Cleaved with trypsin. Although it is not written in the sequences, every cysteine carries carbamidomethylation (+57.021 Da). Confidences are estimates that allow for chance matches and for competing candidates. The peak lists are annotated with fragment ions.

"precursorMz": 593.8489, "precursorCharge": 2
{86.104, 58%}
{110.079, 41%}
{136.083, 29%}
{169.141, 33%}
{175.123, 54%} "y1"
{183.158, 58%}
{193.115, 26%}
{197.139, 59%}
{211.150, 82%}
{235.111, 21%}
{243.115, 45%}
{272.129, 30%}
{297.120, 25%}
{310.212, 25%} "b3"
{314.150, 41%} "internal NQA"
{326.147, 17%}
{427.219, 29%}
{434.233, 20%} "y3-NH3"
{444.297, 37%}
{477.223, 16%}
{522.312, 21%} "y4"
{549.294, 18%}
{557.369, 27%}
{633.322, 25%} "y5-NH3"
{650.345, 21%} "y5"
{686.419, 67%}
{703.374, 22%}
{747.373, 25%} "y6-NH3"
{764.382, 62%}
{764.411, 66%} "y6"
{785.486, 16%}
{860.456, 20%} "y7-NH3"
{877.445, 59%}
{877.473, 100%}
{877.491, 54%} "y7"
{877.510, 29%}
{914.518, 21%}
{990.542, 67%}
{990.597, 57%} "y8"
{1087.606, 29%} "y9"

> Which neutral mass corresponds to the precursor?
1185.683 Da, which is the difference m/z − 1.00728 multiplied by 2.

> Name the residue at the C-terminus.
That is arginine (R).

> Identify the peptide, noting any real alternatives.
{"VPLINQAYLR": "99%"}

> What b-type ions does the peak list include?
b3.

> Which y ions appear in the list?
y1, y4, y5, y6, y7, y8 and y9.